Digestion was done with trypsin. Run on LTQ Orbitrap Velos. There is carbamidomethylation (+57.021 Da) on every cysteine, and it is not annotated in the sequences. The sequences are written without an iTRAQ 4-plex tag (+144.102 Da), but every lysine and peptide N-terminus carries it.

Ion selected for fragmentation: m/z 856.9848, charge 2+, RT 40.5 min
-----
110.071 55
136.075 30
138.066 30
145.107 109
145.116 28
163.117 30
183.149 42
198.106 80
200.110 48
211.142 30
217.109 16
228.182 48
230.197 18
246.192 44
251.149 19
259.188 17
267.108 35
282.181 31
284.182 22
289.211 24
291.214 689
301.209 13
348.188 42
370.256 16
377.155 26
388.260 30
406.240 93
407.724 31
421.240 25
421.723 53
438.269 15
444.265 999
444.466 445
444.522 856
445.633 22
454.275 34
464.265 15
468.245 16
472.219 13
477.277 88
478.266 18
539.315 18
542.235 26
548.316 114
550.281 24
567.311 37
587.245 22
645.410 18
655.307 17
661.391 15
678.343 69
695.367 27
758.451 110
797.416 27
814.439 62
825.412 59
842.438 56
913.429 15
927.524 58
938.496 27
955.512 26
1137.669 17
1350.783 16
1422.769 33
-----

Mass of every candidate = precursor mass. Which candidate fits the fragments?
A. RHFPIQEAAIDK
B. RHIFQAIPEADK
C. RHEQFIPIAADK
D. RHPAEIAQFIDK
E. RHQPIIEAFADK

(C)
b and y ions matched: 6 for A, 7 for B, 14 for C, 5 for D and 7 for E.

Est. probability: 99%
Explained peaks: 110.071 = imm H, 145.107 = cleaved tag, 282.181 = internal-PIA, 291.214 = y1, 301.209 = b1, 406.240 = y2, 421.240 = b2-NH3, 438.269 = b2, 468.245 = internal-PIAAD, 477.277 = y3, 478.266 = b6²⁺, 539.315 = a3, 542.235 = internal-HEQF, 548.316 = y4, 550.281 = b3-NH3, 567.311 = b3, 661.391 = y5, 678.343 = b4-NH3, 695.367 = b4, 758.451 = y6, 814.439 = a5, 825.412 = b5-NH3, 842.438 = b5, 927.524 = a6, 938.496 = b6-NH3, 955.512 = b6, 1422.769 = b11